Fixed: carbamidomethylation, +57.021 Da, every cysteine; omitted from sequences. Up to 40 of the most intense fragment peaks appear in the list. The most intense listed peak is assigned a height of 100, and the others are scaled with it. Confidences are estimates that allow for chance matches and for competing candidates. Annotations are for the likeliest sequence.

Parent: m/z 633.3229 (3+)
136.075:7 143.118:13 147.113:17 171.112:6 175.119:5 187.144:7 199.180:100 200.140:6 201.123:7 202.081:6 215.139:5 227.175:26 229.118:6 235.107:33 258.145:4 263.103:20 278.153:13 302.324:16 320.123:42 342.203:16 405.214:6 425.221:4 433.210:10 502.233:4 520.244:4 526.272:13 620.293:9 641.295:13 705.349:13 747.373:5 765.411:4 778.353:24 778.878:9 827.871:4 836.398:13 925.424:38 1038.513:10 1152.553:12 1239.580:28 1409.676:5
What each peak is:
147.113,y1 +K
278.153,y2 +M
425.221,y3 +F
526.272,y4 +T
641.295,y5 +D
778.353,y6 +H
925.424,y7 +F
1038.513,y8 +I
1152.553,y9 +N
1239.580,y10 +S
620.293,y10^2
1409.676,y12 +GL
705.349,y12^2
778.878,y13^2 +F
836.398,y14^2 +D
227.175,b2 +II
342.203,b3 +D
827.871,y14-NH3^2
199.180,a2
143.118,internal GL-CO
171.112,internal GL
201.123,internal LS
202.081,internal SN
229.118,internal ID
235.107,internal DF-CO
258.145,internal GLS
263.103,internal DF
320.123,internal DFG
405.214,internal FGLS
433.210,internal IDFG
Proposed peptide: IIDFGLSNIFHDTFMK
Est. probability: 99%
Modifications: none | Elemental formula: C89H132N20O24S | Theoretical neutral mass: 1896.9444 Da | Mass error: +1.3 ppm | Explained intensity: 89% | Backbone bonds with an ion: 13 of 15 | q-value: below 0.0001 | From protein: non-specific serine/threonine protein kinase (QR46_1365, A0A132NY53) | Taxon: Giardia duodenalis | Neutral mass: 1896.947 Da | Stretches of unproven order: G5-L6

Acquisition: The biological material was derived from Giardia duodenalis assemblage B. Recorded for this sample: strain: WBC6; material: trophozoites; genotype: wild type (untransfected); medium: modified TYI-S-33. The sample was digested using trypsin. Run on Q Exactive HF, fragmented with HCD.